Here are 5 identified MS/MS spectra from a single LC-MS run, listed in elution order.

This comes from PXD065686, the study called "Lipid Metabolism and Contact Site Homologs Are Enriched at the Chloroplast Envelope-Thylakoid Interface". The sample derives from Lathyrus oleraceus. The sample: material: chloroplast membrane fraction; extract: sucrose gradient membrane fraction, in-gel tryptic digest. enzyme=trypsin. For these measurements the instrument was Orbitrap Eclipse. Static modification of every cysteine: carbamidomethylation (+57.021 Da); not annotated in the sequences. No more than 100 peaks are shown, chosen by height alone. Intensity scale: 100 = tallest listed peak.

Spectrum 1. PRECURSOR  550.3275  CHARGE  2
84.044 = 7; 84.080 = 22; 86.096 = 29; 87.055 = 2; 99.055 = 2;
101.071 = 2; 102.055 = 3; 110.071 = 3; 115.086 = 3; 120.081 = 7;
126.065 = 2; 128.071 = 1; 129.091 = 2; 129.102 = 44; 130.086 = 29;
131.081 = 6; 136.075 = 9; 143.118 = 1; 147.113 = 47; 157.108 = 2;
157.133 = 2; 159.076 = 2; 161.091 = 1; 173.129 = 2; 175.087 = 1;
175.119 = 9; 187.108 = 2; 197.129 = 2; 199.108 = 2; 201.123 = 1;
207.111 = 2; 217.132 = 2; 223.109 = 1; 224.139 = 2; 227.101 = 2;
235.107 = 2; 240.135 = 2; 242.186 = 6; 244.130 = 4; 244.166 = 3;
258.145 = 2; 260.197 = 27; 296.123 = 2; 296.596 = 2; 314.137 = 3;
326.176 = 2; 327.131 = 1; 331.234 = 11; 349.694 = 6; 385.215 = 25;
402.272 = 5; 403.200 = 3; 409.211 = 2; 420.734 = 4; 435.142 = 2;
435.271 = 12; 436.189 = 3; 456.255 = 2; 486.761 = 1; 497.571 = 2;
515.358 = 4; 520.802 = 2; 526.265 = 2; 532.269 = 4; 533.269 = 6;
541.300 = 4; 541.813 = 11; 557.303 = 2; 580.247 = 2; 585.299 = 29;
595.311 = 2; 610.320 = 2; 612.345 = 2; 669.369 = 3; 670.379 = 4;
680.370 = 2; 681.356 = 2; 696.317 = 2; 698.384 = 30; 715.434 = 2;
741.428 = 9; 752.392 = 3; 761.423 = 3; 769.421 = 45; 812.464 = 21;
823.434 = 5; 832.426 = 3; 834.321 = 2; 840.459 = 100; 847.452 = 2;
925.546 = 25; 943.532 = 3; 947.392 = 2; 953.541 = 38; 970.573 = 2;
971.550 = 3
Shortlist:
- RVEAEIAALK [firm, 99%]
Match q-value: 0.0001
Ion assignments:
| m/z | ion |
|---|---|
| 147.113 | y1 |
| 260.197 | y2 |
| 331.234 | y3 |
| 402.272 | y4 |
| 515.358 | y5 |
| 715.434 | y7 |
| 385.215 | b3 |
| 456.255 | b4 |
| 585.299 | b5 |
| 698.384 | b6 |
| 349.694 | b6^2 |
| 769.421 | b7 |
| 840.459 | b8 |
| 420.734 | b8^2 |
| 953.541 | b9 |
| 129.102 | y1-H2O |
| 130.086 | y1-NH3 |
| 242.186 | y2-H2O |
| 680.370 | b6-H2O |
| 681.356 | b6-NH3 |
| 752.392 | b7-NH3 |
| 823.434 | b8-NH3 |
| 557.303 | a5 |
| 741.428 | a7 |
| 812.464 | a8 |
| 925.546 | a9 |
| 541.813 | parent-NH3^2 |
| 84.044 | immonium E-H2O |
| 84.080 | immonium K-NH3 |
| 86.096 | immonium L/I |
| 102.055 | immonium E |

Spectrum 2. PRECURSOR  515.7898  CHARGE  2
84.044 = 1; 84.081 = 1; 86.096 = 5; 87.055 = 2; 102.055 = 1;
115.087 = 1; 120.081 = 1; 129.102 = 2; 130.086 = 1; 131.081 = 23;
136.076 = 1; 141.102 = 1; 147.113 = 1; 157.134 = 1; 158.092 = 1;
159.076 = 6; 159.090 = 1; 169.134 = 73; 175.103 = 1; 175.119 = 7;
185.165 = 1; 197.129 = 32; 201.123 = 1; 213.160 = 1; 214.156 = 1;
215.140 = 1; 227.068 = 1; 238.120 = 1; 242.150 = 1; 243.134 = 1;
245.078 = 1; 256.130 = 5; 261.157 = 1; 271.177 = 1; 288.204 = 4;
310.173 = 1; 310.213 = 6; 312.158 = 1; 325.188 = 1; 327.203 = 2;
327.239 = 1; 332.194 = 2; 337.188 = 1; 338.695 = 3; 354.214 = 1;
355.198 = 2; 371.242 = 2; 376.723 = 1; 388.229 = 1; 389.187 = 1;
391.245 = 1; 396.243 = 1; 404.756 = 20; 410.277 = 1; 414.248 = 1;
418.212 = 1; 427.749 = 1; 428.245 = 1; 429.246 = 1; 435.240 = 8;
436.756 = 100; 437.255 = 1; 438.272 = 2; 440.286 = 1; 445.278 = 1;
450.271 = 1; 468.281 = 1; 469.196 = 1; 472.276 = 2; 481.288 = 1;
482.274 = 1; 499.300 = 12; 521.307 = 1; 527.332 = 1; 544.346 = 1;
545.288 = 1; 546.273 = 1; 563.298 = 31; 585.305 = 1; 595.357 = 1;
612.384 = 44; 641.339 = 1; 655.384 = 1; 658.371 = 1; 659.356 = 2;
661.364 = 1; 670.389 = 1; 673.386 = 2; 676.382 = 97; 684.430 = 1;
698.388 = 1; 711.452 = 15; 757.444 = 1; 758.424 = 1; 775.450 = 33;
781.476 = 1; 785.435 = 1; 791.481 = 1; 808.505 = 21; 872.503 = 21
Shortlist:
- SAPVLQM(ox)IR [firm, 99%]
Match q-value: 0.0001
Ion assignments:
| m/z | ion |
|---|---|
| 175.119 | y1 |
| 288.204 | y2 |
| 435.240 | y3 |
| 563.298 | y4 |
| 676.382 | y5 |
| 338.695 | y5^2 |
| 775.450 | y6 |
| 388.229 | y6^2 |
| 872.503 | y7 |
| 436.756 | y7^2 |
| 472.276 | y8^2 |
| 159.076 | b2 |
| 256.130 | b3 |
| 355.198 | b4 |
| 468.281 | b5 |
| 158.092 | y1-NH3 |
| 271.177 | y2-NH3 |
| 371.242 | y3-CH4SO |
| 418.212 | y3-NH3 |
| 499.300 | y4-CH4SO |
| 545.288 | y4-H2O |
| 546.273 | y4-NH3 |
| 612.384 | y5-CH4SO |
| 659.356 | y5-NH3 |
| 711.452 | y6-CH4SO |
| 758.424 | y6-NH3 |
| 808.505 | y7-CH4SO |
| 404.756 | y7-CH4SO^2 |
| 428.245 | y7-NH3^2 |
| 238.120 | b3-H2O |
| 337.188 | b4-H2O |
| 450.271 | b5-H2O |
| 131.081 | a2 |
| 327.203 | a4 |
| 440.286 | a5 |
| 169.134 | internal PV-CO |
| 185.165 | internal VL-CO |
| 197.129 | internal PV |
| 213.160 | internal VL |
| 214.156 | internal LQ-CO |
| 242.150 | internal LQ |
| 310.213 | internal PVL |
| 389.187 | internal LQM(ox) |
| 438.272 | internal PVLQ |
| 585.305 | internal PVLQM(ox) |
| 698.388 | internal PVLQM(ox)I |
| 84.044 | immonium Q-NH3 |
| 86.096 | immonium L/I |
| 437.255 | y7^2 13C |

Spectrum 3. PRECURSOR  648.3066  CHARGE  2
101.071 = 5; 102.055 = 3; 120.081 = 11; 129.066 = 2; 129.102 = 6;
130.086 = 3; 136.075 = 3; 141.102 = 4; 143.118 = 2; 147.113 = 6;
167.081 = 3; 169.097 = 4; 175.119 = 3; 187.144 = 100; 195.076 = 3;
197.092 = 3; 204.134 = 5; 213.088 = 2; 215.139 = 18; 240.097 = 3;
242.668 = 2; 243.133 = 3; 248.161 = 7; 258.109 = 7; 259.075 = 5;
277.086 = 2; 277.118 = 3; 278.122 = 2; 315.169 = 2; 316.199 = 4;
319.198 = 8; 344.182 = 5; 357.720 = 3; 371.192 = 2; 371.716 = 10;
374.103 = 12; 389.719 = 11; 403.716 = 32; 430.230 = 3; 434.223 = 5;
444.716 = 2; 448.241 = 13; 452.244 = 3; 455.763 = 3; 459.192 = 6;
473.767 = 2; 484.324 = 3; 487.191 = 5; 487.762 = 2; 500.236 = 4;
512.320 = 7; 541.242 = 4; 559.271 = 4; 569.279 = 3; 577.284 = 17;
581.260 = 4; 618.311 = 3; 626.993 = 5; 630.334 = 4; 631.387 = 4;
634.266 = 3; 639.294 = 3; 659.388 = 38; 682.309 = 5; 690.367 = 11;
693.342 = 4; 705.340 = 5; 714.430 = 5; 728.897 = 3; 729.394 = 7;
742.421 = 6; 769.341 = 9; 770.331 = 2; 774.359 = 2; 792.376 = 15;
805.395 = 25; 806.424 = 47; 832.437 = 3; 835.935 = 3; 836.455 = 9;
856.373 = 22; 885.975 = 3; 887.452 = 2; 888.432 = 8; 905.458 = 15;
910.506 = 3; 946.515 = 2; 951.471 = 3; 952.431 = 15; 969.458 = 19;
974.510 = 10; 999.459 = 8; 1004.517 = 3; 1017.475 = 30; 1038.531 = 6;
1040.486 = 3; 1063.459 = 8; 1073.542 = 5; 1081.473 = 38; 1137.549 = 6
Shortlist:
- TIEM(ox)DLEEATK [firm, 99%]
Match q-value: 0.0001
Ion assignments:
| m/z | ion |
|---|---|
| 147.113 | y1 |
| 248.161 | y2 |
| 319.198 | y3 |
| 448.241 | y4 |
| 577.284 | y5 |
| 690.367 | y6 |
| 805.395 | y7 |
| 952.431 | y8 |
| 1081.473 | y9 |
| 541.242 | y9^2 |
| 215.139 | b2 |
| 344.182 | b3 |
| 129.102 | y1-H2O |
| 130.086 | y1-NH3 |
| 430.230 | y4-H2O |
| 559.271 | y5-H2O |
| 888.432 | y8-CH4SO |
| 1017.475 | y9-CH4SO |
| 1063.459 | y9-H2O |
| 187.144 | a2 |
| 639.294 | parent-H2O^2 |
| 102.055 | immonium E |
Looks chimeric with: IREIFM(ox)PALSSTM(ox)TEGK, 3+, precursor 648.33. Ions: y2 204.134, y4 434.223, b4 512.320, y5 581.260, b5 659.388, y6 682.309, y7 769.341, b6 806.424, y8 856.373, y9 969.458, b8 974.510, y11 1137.549

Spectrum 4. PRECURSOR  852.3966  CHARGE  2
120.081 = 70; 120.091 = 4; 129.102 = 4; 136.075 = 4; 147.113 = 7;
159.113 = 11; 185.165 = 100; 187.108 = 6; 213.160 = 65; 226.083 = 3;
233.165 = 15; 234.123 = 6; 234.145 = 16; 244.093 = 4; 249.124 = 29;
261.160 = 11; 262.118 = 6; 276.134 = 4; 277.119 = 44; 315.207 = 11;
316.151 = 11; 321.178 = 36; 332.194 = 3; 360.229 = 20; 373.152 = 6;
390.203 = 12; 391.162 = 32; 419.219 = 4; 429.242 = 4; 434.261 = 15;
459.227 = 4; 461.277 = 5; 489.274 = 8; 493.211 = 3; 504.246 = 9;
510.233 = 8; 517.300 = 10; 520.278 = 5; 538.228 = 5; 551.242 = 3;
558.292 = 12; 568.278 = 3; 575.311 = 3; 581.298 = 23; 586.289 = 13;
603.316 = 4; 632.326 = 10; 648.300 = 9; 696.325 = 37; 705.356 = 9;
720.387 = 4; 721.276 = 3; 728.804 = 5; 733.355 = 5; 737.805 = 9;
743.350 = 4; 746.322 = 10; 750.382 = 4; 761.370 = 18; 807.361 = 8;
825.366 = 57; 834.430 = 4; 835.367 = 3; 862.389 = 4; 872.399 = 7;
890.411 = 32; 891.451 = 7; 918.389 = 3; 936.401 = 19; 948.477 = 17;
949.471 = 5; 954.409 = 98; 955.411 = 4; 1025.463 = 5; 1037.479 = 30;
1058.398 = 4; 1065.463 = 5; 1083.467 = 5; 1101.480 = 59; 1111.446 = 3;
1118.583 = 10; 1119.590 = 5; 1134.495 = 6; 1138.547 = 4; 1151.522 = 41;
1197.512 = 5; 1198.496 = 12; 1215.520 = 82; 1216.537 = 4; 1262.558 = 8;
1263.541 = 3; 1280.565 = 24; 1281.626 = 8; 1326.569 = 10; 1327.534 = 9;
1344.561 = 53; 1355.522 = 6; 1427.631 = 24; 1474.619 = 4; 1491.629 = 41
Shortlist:
- VLFENFEEDM(ox)LSSK [firm, 99%]
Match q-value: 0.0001
Ion assignments:
| m/z | ion |
|---|---|
| 147.113 | y1 |
| 234.145 | y2 |
| 321.178 | y3 |
| 434.261 | y4 |
| 581.298 | y5 |
| 696.325 | y6 |
| 825.366 | y7 |
| 954.409 | y8 |
| 1101.480 | y9 |
| 551.242 | y9^2 |
| 1215.520 | y10 |
| 1344.561 | y11 |
| 1491.629 | y12 |
| 746.322 | y12^2 |
| 213.160 | b2 |
| 360.229 | b3 |
| 489.274 | b4 |
| 603.316 | b5 |
| 750.382 | b6 |
| 129.102 | y1-H2O |
| 517.300 | y5-CH4SO |
| 632.326 | y6-CH4SO |
| 761.370 | y7-CH4SO |
| 807.361 | y7-H2O |
| 890.411 | y8-CH4SO |
| 936.401 | y8-H2O |
| 1037.479 | y9-CH4SO |
| 1083.467 | y9-H2O |
| 1151.522 | y10-CH4SO |
| 1197.512 | y10-H2O |
| 1198.496 | y10-NH3 |
| 1280.565 | y11-CH4SO |
| 1327.534 | y11-NH3 |
| 1427.631 | y12-CH4SO |
| 1474.619 | y12-NH3 |
| 737.805 | y12-NH3^2 |
| 586.289 | b5-NH3 |
| 733.355 | b6-NH3 |
| 185.165 | a2 |
| 461.277 | a4 |
| 226.083 | internal EN-H2O |
| 233.165 | internal LF-CO |
| 234.123 | internal NF-CO |
| 244.093 | internal EN |
| 249.124 | internal FE-CO |
| 261.160 | internal LF |
| 262.118 | internal NF |
| 277.119 | internal FE |
| 373.152 | internal FEN-H2O |
| 390.203 | internal LFE |
| 391.162 | internal FEN |
| 504.246 | internal LFEN |
| 538.228 | internal FENF |
| 120.081 | immonium F |
| 955.411 | y8 13C |

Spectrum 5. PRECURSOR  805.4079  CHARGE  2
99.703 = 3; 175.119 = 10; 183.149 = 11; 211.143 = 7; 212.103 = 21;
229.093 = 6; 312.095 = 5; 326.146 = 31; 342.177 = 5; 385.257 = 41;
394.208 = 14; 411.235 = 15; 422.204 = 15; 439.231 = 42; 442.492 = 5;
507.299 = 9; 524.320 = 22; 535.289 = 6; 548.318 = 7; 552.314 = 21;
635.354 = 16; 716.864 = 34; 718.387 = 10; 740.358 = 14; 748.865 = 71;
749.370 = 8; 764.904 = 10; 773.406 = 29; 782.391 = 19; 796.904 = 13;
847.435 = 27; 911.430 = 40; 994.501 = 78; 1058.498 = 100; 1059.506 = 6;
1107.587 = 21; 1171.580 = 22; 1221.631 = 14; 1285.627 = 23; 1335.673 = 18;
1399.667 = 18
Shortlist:
- LPNNIFEM(ox)SYPLR [firm, 99%]
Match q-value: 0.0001
Ion assignments:
| m/z | ion |
|---|---|
| 175.119 | y1 |
| 385.257 | y3 |
| 548.318 | y4 |
| 635.354 | y5 |
| 782.391 | y6 |
| 911.430 | y7 |
| 1058.498 | y8 |
| 1171.580 | y9 |
| 1285.627 | y10 |
| 1399.667 | y11 |
| 748.865 | y12^2 |
| 211.143 | b2 |
| 439.231 | b4 |
| 552.314 | b5 |
| 718.387 | y6-CH4SO |
| 847.435 | y7-CH4SO |
| 994.501 | y8-CH4SO |
| 1107.587 | y9-CH4SO |
| 1221.631 | y10-CH4SO |
| 1335.673 | y11-CH4SO |
| 716.864 | y12-CH4SO^2 |
| 740.358 | y12-NH3^2 |
| 422.204 | b4-NH3 |
| 535.289 | b5-NH3 |
| 183.149 | a2 |
| 411.235 | a4 |
| 524.320 | a5 |
| 773.406 | parent-CH4SO^2 |
| 212.103 | internal PN |
| 229.093 | internal NN |
| 326.146 | internal PNN |
| 342.177 | internal NNI |
| 749.370 | y12^2 13C |
| 1059.506 | y8 13C |